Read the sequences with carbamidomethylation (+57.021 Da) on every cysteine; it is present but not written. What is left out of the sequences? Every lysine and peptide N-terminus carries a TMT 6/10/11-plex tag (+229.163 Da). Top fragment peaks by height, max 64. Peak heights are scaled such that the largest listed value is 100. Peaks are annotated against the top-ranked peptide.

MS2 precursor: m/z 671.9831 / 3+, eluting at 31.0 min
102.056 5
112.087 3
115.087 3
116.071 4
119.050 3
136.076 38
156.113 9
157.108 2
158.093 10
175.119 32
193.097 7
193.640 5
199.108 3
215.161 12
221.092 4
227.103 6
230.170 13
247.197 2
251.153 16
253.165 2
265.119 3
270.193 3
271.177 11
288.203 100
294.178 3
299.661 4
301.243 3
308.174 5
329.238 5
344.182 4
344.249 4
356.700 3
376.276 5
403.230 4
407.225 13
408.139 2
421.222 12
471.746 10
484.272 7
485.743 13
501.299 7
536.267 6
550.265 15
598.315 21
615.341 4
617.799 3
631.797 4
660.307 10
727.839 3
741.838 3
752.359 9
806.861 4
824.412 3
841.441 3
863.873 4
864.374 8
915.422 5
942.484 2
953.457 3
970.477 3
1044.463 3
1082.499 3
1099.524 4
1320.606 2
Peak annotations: 175.119 is y1, 288.203 is y2, 403.230 is y3, 752.359 is y6, 915.422 is y7, 1044.463 is y8, 193.640 is b1²⁺, 501.299 is b2, 251.153 is b2²⁺, 615.341 is b3, 308.174 is b3²⁺, 356.700 is b4²⁺, 841.441 is b5, 421.222 is b5²⁺, 970.477 is b6, 485.743 is b6²⁺, 1099.524 is b7, 550.265 is b7²⁺, 631.797 is b8²⁺, 660.307 is b9²⁺, 741.838 is b10²⁺, 863.873 is b12²⁺, 157.108 is y1-H2O, 158.093 is y1-NH3, 270.193 is y2-H2O, 271.177 is y2-NH3, 484.272 is b2-NH3, 598.315 is b3-NH3, 299.661 is b3-NH3²⁺, 824.412 is b5-NH3, 953.457 is b6-NH3, 1082.499 is b7-NH3, 942.484 is a6, 193.097 is internal YG-CO, 199.108 is internal PE-CO, 221.092 is internal YG, 227.103 is internal PE, 408.139 is internal YED, 102.056 is imm E, 112.087 is imm R-NH3, 136.076 is imm Y, 230.170 is whole tag, 864.374 is b12²⁺+i
Rank 1: RDNPEEEYGYEDLR (confident)
Modified residues: only the fixed ones; Formula: C83[13C]4H129N22[15N]O32; Calculated mass: 2012.9279 Da; Precursor error: -0.2 ppm; Explained intensity: 81%; Cleavages seen: 13 of 13

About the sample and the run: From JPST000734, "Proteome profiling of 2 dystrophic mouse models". Sample organism: Mus musculus. Sample details: strain: C57BL/6 background; material: tibialis anterior muscle; health: mixed: healthy and Duchenne muscular dystrophy models; multiplexed genotypes: wild type, mdx, mdx52 (3 mice each); fraction: IEF fraction 21. The digesting enzyme was trypsin. Instrument: Q Exactive (fragmentation by HCD).